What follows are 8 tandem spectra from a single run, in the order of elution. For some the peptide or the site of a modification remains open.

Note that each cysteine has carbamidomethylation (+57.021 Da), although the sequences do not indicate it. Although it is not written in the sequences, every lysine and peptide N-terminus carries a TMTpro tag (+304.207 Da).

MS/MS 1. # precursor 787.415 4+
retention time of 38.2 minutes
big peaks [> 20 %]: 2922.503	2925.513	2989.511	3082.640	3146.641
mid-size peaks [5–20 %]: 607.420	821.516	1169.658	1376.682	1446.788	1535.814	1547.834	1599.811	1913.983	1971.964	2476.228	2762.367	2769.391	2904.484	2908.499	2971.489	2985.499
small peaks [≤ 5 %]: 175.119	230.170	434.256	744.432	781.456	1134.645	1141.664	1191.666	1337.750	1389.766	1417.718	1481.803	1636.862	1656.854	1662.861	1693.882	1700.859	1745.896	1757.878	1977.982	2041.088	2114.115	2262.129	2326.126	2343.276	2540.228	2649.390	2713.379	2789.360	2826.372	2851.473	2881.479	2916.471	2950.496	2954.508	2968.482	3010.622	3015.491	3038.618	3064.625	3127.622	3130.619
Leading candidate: EGPRPLSQPAM(+15.99)DTGPTGPTDVDKR (99%)
Modifications: oxidation on M11
Peak annotations: 3146.641 parent, 607.420 y2, 1547.834 y12, 1535.814 b12-CH4SO, 1169.658 b8, 1446.788 y11, 821.516 y4, 1913.983 y16-CH4SO, 1599.811 b12, 2476.228 b22-CH4SO, 1693.882 b14-CH4SO, 1337.750 b10, 1757.878 b14, 2649.390 y23-CH4SO, 1191.666 y8, 1389.766 y10, 1141.664 a8, 2954.508 b23-H2O, 1662.861 y13, 2262.129 b20-CH4SO, 1134.645 y7, 434.256 b1, 1977.982 y16, 1636.862 b13-CH4SO, 2713.379 y23, 175.119 y1, 2540.228 b22, 1745.896 y14-CH4SO, 1700.859 b13, 2326.126 b20, 744.432 b4

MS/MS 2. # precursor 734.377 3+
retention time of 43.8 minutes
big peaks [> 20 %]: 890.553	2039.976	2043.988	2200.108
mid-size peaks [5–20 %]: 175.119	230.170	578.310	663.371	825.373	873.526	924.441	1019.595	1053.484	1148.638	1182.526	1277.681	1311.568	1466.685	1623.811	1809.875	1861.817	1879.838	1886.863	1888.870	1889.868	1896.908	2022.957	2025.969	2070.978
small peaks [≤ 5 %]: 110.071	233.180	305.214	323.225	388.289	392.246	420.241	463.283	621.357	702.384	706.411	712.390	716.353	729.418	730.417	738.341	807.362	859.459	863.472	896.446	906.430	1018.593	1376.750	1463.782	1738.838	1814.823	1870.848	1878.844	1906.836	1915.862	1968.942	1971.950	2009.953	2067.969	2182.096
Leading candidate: SADCSVEEEPWKR (99%)
Modifications: only the fixed ones
Peak annotations: 890.553 y4, 1623.811 y10, 1277.681 y7, 578.310 b3, 1148.638 y6, 873.526 y4-NH3, 175.119 y1, 825.373 b5, 1311.568 b9, 1053.484 b7, 1182.526 b8, 1809.875 y12, 1019.595 y5, 924.441 b6, 305.214 intact tag, 392.246 b1, 1463.782 y9, 1376.750 y8, 1738.838 y11, 807.362 b5-H2O, 738.341 b4, 906.430 b6-H2O, 463.283 b2, 896.446 a6

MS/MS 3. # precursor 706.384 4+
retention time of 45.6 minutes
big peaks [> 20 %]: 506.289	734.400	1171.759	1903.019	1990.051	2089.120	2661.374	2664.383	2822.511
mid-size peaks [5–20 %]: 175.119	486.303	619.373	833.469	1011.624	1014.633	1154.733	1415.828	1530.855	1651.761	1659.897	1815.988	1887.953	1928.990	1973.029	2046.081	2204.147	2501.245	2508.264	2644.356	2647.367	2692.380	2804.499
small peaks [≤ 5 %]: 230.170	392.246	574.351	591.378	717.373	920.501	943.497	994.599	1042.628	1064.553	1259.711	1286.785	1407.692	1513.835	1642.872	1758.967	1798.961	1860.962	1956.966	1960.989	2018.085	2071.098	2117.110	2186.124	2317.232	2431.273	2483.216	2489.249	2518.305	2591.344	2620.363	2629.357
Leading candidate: SNIDVSSGVEDEDPKRPLTR (99%)
Modifications: only the fixed ones
Peak annotations: 1171.759 y7, 2822.511 parent, 734.400 b4, 1990.051 y15, 2089.120 y16, 1903.019 y14, 506.289 b2, 1415.828 y9, 1815.988 y13, 2204.147 y17, 1154.733 y7-NH3, 619.373 b3, 1651.761 b13, 1973.029 y15-NH3, 1659.897 y11, 833.469 b5, 1530.855 y10, 486.303 y4, 175.119 y1, 1286.785 y8, 1758.967 y12, 2431.273 y19, 2317.232 y18, 1798.961 y13-NH3, 1642.872 y11-NH3, 2186.124 y17-H2O, 920.501 b6, 1407.692 b11, 392.246 b1, 2071.098 y16-H2O, 1513.835 y10-NH3, 1064.553 b8, 591.378 a3, 943.497 y14-NH3++, 717.373 b4-NH3

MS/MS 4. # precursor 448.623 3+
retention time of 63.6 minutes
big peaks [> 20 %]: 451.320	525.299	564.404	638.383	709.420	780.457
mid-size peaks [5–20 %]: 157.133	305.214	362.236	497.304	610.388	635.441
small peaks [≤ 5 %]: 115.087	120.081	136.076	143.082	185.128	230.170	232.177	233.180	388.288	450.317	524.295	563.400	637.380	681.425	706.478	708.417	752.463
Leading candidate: GYLAAIK (99%)
Modifications: only the fixed ones
Peak annotations: 451.320 y1, 638.383 b3, 525.299 b2, 709.420 b4, 564.404 y2, 780.457 b5, 497.304 a2, 635.441 y3, 362.236 b1, 157.133 internal LA-CO, 610.388 a3, 305.214 intact tag, 681.425 a4, 706.478 y4, 752.463 a5, 136.076 Imm-Y, 115.087 internal AA-CO, 185.128 internal LA, 143.082 internal AA

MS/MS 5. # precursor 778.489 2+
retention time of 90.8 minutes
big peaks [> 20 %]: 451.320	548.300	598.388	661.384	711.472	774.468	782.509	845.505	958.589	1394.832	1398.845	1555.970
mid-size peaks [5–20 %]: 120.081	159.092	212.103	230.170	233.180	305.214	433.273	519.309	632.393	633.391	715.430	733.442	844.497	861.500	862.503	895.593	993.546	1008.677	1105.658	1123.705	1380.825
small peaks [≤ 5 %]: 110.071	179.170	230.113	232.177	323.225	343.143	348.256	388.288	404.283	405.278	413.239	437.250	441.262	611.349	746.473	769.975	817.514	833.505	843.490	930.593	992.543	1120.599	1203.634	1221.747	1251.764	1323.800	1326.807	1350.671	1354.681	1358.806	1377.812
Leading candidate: QDILAIFK (99%)
Modifications: only the fixed ones
Peak annotations: 1555.970 parent, 845.505 b5, 548.300 b2, 774.468 b4, 598.388 y2, 958.589 b6, 661.384 b3, 782.509 y4, 451.320 y1, 711.472 y3, 895.593 y5, 433.273 b1, 1105.658 b7, 120.081 Imm-F, 305.214 intact tag, 1008.677 y6, 633.391 a3, 1123.705 y7, 746.473 a4, 930.593 a6, 405.278 a1, 817.514 a5, 413.239 internal DILA, 769.975 parent-NH3++

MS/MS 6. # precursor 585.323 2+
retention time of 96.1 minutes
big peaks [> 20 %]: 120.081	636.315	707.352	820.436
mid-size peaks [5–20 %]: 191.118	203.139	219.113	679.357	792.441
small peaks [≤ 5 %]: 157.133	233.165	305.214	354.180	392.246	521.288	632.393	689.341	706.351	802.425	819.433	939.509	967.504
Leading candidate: SEDALFAL (99%)
Modifications: only the fixed ones
Peak annotations: 120.081 Imm-F, 707.352 b4, 820.436 b5, 636.315 b3, 792.441 a5, 203.139 y2, 191.118 internal FA-CO, 679.357 a4, 219.113 internal FA, 967.504 b6, 521.288 b2, 392.246 b1, 939.509 a6, 802.425 b5-H2O, 689.341 b4-H2O, 305.214 intact tag

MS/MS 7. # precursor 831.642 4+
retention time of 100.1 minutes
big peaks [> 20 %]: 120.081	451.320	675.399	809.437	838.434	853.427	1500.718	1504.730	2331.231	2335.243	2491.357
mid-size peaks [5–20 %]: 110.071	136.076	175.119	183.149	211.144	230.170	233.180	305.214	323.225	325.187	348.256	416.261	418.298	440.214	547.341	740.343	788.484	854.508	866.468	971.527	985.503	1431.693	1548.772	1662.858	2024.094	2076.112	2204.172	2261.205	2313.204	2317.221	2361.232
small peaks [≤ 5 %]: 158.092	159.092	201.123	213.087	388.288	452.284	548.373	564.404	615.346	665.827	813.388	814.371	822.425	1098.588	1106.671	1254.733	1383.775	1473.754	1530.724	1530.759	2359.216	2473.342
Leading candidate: IEQLCSGAAYCQFM(+15.99)DMLFPGCVHLR (50%); else IEQLCSGAAYCQFMDM(+15.99)LFPGCVHLR (40%)
Peak annotations for the leading candidate: 838.434 y7, 120.081 Imm-F, 675.399 b3, 175.119 y1, 136.076 Imm-Y, 788.484 b4, 305.214 intact tag, 418.298 b1, 547.341 b2, 110.071 Imm-H, 985.503 y8, 1098.588 y9, 158.092 y1-NH3

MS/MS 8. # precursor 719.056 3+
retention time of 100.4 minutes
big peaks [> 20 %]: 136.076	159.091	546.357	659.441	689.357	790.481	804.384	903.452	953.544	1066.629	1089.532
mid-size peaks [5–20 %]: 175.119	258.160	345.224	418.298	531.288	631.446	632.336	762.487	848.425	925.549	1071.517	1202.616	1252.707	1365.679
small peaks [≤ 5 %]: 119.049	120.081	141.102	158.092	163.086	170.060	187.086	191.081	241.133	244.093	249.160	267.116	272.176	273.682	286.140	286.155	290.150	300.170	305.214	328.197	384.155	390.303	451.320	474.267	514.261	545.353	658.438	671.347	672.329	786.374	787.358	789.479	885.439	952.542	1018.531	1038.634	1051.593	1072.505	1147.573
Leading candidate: IQLMYIWVDGTGEGLR (99%)
Modifications: only the fixed ones
Peak annotations: 790.481 b4, 659.441 b3, 953.544 b5, 804.384 y8, 689.357 y7, 136.076 Imm-Y, 1089.532 y10, 159.091 Imm-W, 903.452 y9, 546.357 b2, 1066.629 b6, 418.298 b1, 1202.616 y11, 345.224 y3, 175.119 y1, 1252.707 b7, 925.549 a5, 531.288 y5, 258.160 internal WV-CO, 762.487 a4, 1365.679 y12, 1071.517 y10-H2O, 632.336 y6, 631.446 a3, 885.439 y9-H2O, 786.374 y8-H2O, 300.170 internal IW, 1038.634 a6, 671.347 y7-H2O, 390.303 a1, 272.176 internal IW-CO, 787.358 y8-NH3, 158.092 y1-NH3, 328.197 y3-NH3, 474.267 y4, 305.214 intact tag, 286.155 internal WV, 672.329 y7-NH3, 514.261 y5-NH3, 244.093 internal GEG, 1072.505 y10-NH3

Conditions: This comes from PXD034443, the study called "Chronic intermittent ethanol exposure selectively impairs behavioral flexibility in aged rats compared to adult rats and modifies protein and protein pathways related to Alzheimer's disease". The sample was prepared from Rattus norvegicus. The protease here was trypsin. Instrument = Q Exactive HF.